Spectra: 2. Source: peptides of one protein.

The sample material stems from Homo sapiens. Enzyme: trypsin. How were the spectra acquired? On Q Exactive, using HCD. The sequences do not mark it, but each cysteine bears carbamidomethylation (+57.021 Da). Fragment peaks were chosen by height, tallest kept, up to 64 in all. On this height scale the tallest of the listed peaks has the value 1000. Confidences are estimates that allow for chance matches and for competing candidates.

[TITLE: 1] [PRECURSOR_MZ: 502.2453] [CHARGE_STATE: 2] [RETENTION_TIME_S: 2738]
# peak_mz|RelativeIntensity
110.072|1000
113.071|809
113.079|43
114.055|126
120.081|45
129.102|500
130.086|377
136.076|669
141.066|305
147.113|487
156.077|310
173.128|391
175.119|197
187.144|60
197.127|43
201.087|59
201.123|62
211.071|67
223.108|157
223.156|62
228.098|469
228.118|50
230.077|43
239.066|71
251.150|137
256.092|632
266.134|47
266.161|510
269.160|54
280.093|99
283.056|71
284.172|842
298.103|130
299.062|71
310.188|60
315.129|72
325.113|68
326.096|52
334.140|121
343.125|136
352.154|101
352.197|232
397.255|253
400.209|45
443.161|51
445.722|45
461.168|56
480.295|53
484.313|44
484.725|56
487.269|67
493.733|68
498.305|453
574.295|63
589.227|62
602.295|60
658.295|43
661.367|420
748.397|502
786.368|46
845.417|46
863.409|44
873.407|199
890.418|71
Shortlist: {"[Delta:H(2)C(2)]-NDSYTLHK": "90%"}
Peaks accounted for: 110.072: imm(H) | 113.071: a_1 | 129.102: y_1-18 | 130.086: y_1-17 | 136.076: imm(Y) | 141.066: b_1 | 147.113: y_1 | 223.156: int LH-28 | 228.098: a_2 | 239.066: b_2-17 | 251.150: int LH | 256.092: b_2 | 266.161: y_2-18 | 284.172: y_2 | 315.129: a_3 | 325.113: b_3-18 | 326.096: b_3-17 | 343.125: b_3 | 352.197: int TLH | 397.255: y_3 | 480.295: y_4-18 | 493.733: parent-17(2+) | 498.305: y_4 | 589.227: b_5-18 | 661.367: y_5 | 748.397: y_6 | 845.417: y_7-18

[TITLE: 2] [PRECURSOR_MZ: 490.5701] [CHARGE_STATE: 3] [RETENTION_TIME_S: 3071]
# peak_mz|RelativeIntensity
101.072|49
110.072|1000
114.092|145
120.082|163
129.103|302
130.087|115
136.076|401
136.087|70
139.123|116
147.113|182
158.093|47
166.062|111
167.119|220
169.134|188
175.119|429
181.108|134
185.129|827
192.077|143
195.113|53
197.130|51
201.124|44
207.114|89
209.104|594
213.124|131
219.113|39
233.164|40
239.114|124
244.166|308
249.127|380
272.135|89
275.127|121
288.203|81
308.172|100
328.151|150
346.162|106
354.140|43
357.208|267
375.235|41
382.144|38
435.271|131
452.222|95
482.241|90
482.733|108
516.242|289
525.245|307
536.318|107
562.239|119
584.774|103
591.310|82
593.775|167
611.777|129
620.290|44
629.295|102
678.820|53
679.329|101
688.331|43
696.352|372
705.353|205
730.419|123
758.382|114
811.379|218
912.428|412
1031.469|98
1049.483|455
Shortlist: {"[Acetyl]-AVAHHTDCTFIR": "85%"}
Peaks accounted for: 110.072: imm(H) | 120.082: imm(F) | 158.093: y_1-17 | 175.119: y_1 | 181.108: int AH-28 | 185.129: a_2 | 195.113: b_2-18 | 209.104: int AH | 213.124: b_2 | 239.114: int HT | 275.127: int HH | 288.203: y_2 | 308.172: int VAH | 346.162: int AHH | 354.140: int HTD | 435.271: y_3 | 516.242: y_8-18(2+) | 525.245: y_8(2+) | 536.318: y_4 | 584.774: y_9-18(2+) | 593.775: y_9(2+) | 620.290: y_10-18(2+) | 629.295: y_10(2+) | 678.820: y_11(2+) | 679.329: y_5-17 | 696.352: y_5 | 811.379: y_6 | 912.428: y_7 | 1031.469: y_8-18 | 1049.483: y_8

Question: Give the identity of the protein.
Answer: 26S proteasome regulatory subunit 8 (PSMC5, P62195).

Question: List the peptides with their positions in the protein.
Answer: NDSYTLHK (118-125), AVAHHTDCTFIR (202-213).

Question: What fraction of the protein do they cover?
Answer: They account for 20 of the protein's 406 residues (5%).